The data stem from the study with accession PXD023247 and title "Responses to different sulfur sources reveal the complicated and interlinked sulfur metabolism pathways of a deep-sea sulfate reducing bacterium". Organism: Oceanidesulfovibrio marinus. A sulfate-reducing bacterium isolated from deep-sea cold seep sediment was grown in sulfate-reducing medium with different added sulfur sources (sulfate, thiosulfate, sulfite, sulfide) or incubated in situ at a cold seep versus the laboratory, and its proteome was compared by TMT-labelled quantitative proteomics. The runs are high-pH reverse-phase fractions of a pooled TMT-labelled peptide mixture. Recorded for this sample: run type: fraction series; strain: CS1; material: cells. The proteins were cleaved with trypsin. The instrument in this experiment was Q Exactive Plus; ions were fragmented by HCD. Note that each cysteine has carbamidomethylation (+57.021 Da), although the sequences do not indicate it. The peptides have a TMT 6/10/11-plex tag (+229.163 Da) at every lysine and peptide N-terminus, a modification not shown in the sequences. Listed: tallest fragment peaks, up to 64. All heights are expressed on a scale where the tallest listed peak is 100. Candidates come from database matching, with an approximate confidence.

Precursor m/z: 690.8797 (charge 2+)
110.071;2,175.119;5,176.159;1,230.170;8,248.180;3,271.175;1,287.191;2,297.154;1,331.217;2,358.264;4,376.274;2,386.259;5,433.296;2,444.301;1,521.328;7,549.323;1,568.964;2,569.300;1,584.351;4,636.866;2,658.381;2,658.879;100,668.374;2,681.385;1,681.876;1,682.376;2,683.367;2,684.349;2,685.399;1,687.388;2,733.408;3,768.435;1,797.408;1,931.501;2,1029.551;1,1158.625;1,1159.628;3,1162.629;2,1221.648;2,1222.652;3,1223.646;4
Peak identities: 175.119 -> y1 +R, 584.351 -> y5, 685.399 -> y6 +T, 287.191 -> b1 +G, 386.259 -> b2 +V, 549.323 -> b3 +Y, 797.408 -> b5 +M[Oxidation]T, 271.175 -> y2-NH3, 668.374 -> y6-NH3, 768.435 -> y7-CH4SO, 931.501 -> y8-CH4SO, 733.408 -> b5-CH4SO, 1029.551 -> b8-CH4SO, 358.264 -> a2, 521.328 -> a3, 658.879 -> precursor-CH4SO++, 681.876 -> precursor-H2O++, 230.170 -> tag ion, 682.376 -> precursor-H2O++ M+1
Putative IDs:
1. GVYM[Oxidation]TPAQIR, high, 99%
Mods: oxidation on M4
Formula: C58[13C]4H102N15[15N]O17S
Calculated mass: 1379.7434 Da
Precursor mass error: +1.0 ppm
Explained intensity: 78%
Bond coverage: 6 of 9
Organism: Oceanidesulfovibrio marinus
Measured neutral mass: 1379.745 Da
Cleavage: one end was not made by the enzyme